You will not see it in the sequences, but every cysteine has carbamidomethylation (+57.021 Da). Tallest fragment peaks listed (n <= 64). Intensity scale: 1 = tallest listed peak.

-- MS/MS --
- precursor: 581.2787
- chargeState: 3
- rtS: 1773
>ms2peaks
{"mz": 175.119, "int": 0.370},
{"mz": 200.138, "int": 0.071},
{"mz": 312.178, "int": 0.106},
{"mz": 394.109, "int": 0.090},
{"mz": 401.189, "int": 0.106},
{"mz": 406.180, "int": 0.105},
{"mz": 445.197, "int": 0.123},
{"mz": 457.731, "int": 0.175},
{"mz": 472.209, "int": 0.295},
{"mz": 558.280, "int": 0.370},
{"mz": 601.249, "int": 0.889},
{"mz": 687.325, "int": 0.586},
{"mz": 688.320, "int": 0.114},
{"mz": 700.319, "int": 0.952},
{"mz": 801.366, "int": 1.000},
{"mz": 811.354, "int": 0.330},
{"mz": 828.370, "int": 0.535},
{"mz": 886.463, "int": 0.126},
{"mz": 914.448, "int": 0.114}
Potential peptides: {"CRQLENLQVECHR": 0.99}
Calculated mass: 1740.8148 Da
Precursor error: -0.3 ppm
Matched intensity: 94%
Backbone bonds with an ion: 10 of 12
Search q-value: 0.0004
Source protein: Kinesin heavy chain isoform 5A (KIF5A, Q12840)
Location: 605-617
Measured neutral mass: 1740.814 Da
Fragment matches: 175.119 y1 | 312.178 y2 | 472.209 y3 | 601.249 y4 | 700.319 y5 | 828.370 y6 | 445.197 b3 | 558.280 b4 | 687.325 b5 | 801.366 b6 | 401.189 b6^2 | 914.448 b7 | 457.731 b7^2 | 811.354 y6-NH3 | 406.180 y6-NH3^2

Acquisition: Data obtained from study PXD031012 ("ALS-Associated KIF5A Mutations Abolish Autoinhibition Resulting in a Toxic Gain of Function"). This one is from Homo sapiens. Conditions of this sample: strain: SK-N-AS; material: cell lysate; treatment: anti-V5 immunoprecipitation; time: 24 h after transfection; extract: V5 immunoprecipitate eluate; method: nanoLC C18, positive mode, DDA, Q Exactive. The peptides come from proteins digested with trypsin.